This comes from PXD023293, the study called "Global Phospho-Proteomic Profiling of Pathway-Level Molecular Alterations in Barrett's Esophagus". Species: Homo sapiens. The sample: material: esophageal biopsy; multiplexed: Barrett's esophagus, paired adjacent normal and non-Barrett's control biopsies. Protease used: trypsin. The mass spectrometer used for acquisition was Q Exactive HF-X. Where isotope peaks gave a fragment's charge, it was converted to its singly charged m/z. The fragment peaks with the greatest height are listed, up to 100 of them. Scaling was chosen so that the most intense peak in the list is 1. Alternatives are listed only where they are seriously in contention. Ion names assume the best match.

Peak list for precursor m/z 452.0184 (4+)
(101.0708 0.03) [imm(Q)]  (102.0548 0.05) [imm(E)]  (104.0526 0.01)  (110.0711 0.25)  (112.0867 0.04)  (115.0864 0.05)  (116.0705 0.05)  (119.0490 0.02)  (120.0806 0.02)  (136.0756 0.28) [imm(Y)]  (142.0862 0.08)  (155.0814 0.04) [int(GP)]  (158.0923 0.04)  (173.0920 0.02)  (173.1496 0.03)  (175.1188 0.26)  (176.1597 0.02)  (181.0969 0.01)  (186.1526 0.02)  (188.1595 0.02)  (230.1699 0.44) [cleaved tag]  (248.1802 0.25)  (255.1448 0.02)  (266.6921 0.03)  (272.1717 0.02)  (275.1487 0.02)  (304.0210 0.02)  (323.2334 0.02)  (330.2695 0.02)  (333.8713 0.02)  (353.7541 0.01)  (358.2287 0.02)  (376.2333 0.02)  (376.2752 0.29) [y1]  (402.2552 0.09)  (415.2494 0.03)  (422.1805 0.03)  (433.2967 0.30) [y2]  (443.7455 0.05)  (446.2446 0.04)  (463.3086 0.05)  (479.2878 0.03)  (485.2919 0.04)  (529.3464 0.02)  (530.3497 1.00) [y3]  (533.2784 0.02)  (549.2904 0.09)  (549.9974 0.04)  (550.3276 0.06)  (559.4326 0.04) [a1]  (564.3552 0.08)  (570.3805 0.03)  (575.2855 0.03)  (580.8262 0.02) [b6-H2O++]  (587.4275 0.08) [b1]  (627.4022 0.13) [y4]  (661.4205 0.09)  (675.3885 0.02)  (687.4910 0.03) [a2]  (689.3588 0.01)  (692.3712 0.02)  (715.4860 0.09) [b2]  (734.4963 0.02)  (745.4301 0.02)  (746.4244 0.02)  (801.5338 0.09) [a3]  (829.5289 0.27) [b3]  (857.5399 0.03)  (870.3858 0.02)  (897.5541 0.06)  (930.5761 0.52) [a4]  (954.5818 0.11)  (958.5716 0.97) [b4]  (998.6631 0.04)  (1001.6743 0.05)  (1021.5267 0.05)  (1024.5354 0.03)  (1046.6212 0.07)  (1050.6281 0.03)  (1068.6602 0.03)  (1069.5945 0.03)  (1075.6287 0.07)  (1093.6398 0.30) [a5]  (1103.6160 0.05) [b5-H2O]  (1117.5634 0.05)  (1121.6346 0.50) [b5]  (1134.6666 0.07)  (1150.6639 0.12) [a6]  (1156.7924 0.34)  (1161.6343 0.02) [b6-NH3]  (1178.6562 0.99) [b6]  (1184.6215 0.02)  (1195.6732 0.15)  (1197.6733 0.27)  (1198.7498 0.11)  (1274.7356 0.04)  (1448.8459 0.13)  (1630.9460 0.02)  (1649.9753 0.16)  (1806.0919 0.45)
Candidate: [TMT6plex]-K[TMT6plex]QNEYGPPGK[TMT6plex]
Probability: 0.99
Modified residues: a TMT 6/10/11-plex tag on the N-terminus, a TMT 6/10/11-plex tag on K1 and a TMT 6/10/11-plex tag on K10 | Elemental formula: C73[13C]12H136N17[15N]3O22 | Calculated mass: 1804.0452 Da | Share of listed intensity explained: 58% | Protein: Calcium-activated chloride channel regulator 4 (CLCA4, Q14CN2) | Location: 142-151 | Organism: Homo sapiens